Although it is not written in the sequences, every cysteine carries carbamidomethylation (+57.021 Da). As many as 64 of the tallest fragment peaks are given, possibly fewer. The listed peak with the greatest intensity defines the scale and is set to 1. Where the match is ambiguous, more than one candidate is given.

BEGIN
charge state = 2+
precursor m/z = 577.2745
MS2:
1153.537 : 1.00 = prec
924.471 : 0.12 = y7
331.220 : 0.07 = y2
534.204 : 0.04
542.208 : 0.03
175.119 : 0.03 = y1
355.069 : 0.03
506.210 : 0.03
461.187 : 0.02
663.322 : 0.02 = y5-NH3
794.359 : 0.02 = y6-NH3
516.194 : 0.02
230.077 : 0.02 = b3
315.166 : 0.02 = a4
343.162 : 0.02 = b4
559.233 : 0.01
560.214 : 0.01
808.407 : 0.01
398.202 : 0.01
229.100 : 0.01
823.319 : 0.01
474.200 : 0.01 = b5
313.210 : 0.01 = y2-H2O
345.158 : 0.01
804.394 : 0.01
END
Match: GGDLMAYDRR
Confidence: 99%
Modifications: none
Monoisotopic mass: 1152.5346 Da
Mass error: -0.1 ppm
Explained intensity: 83%
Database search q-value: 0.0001
From protein: Heterogeneous nuclear ribonucleoprotein K (HNRNPK, P61978)
Residues: 317-326
Precursor neutral mass: 1152.534 Da

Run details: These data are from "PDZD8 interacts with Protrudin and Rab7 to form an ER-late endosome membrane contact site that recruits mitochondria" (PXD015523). The sample under study is from Homo sapiens. The protease here was trypsin. Instrument = Q Exactive Plus. The software merged each recognised isotope cluster into one peak at charge 1.